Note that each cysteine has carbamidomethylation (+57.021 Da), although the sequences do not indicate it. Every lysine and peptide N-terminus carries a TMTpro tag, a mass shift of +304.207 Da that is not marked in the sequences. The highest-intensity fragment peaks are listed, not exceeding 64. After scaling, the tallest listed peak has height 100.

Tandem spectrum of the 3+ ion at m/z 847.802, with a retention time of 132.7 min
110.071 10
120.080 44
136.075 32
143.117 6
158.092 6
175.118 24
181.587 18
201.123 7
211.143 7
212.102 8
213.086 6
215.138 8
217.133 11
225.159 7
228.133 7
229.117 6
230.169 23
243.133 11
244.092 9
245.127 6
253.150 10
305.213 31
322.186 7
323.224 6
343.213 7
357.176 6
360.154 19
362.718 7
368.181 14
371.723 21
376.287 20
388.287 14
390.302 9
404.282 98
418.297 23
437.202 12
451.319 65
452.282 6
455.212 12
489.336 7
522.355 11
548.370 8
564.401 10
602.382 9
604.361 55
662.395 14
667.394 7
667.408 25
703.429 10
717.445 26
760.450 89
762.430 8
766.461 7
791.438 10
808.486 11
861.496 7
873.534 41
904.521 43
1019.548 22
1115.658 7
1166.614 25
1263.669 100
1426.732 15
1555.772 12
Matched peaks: y1+ +R 175.12, y2+ +F 322.19, y5+ +NII 662.40, y6+ +E 791.44, y7+ +L 904.52, y8+ +D 1019.55, y9+ +F 1166.61, y10+ +P 1263.67, y11+ +Y 1426.73, y12+ +E 1555.77, b1+ +V 404.28, b3+ +PT 602.38, b4+ +T 703.43, b5+ +G 760.45, b6+ +I 873.53, b8+ +IE 1115.66, y1-NH3+ 158.09, a1+ 376.29, DL-CO internal 201.12, IE-CO internal 215.14, PF-CO internal 217.13, NI internal 228.13, DL internal 229.12, IE internal 243.13, EN internal 244.09, PF internal 245.13, LEN internal 357.18, PFD internal 360.15, Imm-F 120.08, Imm-Y 136.08, whole tag 305.21
Candidate peptides: {"VPTTGIIEYPFDLENIIFR": "99%"}
Modifications: only the fixed ones; Theoretical neutral mass: 2540.3851 Da; Intensity explained: 61%; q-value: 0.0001

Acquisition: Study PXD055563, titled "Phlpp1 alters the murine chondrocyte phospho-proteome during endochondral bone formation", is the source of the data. This one is from Mus musculus. Recorded for this sample: material: chondrocytes; extract: total protein (unenriched); fraction: 12. The digesting enzyme was trypsin. MS instrument: Orbitrap Fusion Lumos.